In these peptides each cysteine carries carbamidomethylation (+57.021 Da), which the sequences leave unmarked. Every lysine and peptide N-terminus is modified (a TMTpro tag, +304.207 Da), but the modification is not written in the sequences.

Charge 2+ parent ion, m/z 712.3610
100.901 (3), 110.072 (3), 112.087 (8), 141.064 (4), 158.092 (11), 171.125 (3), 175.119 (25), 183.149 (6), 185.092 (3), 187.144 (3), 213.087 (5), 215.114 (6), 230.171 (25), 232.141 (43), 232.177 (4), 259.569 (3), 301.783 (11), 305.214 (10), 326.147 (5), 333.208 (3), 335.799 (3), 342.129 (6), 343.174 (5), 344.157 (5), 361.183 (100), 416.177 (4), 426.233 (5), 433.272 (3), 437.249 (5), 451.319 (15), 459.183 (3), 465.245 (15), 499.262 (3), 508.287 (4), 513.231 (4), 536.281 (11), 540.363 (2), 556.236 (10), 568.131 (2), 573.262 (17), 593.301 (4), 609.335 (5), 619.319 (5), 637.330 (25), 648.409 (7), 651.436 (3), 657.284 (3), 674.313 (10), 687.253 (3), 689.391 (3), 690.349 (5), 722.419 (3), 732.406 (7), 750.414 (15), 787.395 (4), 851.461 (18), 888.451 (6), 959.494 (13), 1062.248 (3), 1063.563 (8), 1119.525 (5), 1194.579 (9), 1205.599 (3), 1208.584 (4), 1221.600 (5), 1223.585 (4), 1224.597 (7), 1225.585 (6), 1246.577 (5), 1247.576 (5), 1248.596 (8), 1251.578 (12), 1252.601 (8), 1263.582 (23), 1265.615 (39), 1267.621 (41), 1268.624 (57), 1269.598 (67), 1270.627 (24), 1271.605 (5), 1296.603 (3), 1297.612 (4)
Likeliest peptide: CATITPDEGR, high
Mods: only the fixed ones | Monoisotopic mass: 1422.7098 Da | Matched intensity: 44% | Neutral mass: 1422.707 Da | Residues the ladder does not order: P6-D7
Explained peaks: imm R-NH3 at 112.087; y1-NH3 at 158.092; y1 at 175.119; int(PD-CO) at 185.092; int(PD) at 213.087; y2-NH3 at 215.114; y2 at 232.141; cleaved tag at 305.214; int(PDE) at 342.129; y3-H2O at 343.174; y3-NH3 at 344.157; y3 at 361.183; a1 at 437.249; y4-NH3 at 459.183; b1 at 465.245; a2 at 508.287; b2 at 536.281; y5-NH3 at 556.236; y5 at 573.262; a3 at 609.335; b3-H2O at 619.319; b3 at 637.330; y6-NH3 at 657.284; y6 at 674.313; a4 at 722.419; b4-H2O at 732.406; b4 at 750.414; y7 at 787.395; b5 at 851.461; y8 at 888.451

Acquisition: This sample is of Arabidopsis thaliana origin. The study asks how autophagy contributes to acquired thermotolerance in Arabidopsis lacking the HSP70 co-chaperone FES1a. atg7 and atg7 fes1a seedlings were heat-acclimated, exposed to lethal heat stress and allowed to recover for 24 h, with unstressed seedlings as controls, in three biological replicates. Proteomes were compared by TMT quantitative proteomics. For digestion, trypsin was used. Acquisition details: instrument Q Exactive HF, fragmentation HCD.